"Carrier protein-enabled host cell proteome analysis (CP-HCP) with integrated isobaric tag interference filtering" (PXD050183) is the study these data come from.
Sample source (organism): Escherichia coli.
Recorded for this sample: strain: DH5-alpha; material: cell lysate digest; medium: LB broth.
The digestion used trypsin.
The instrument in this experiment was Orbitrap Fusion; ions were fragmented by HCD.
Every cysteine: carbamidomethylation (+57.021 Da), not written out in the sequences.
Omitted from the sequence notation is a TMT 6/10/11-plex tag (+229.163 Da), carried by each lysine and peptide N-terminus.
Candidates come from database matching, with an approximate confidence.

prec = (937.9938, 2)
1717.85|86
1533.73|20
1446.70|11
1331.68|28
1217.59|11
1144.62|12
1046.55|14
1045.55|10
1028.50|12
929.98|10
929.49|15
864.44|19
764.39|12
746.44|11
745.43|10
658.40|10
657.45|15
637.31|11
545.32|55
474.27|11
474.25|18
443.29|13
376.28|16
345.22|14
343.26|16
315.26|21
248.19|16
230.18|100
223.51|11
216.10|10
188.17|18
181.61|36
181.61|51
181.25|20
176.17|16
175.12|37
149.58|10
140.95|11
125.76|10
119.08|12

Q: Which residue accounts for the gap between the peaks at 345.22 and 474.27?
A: The observed gap, 129.05, agrees with the residue mass of glutamate (E), 129.04.

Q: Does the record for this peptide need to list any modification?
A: No modification to report.

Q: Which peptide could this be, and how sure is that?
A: LSDISWNVAGEEAVR
Reliability: 0.99

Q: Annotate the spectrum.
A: 175.12 is y1 | 315.26 is a1 | 343.26 is b1 | 345.22 is y3 | 474.27 is y4 | 545.32 is b3 | 658.40 is b4 | 745.43 is b5 | 929.49 is p-NH3^2 | 1045.55 is b7 | 1144.62 is b8 | 1217.59 is y11

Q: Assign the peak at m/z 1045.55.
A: At m/z 1045.55: b7, corresponding to the first 7 residues (LSDISWN), charge 1+.

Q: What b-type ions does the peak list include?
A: b1, b3, b4, b5, b7 and b8.

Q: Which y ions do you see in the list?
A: y1, y3, y4 and y11.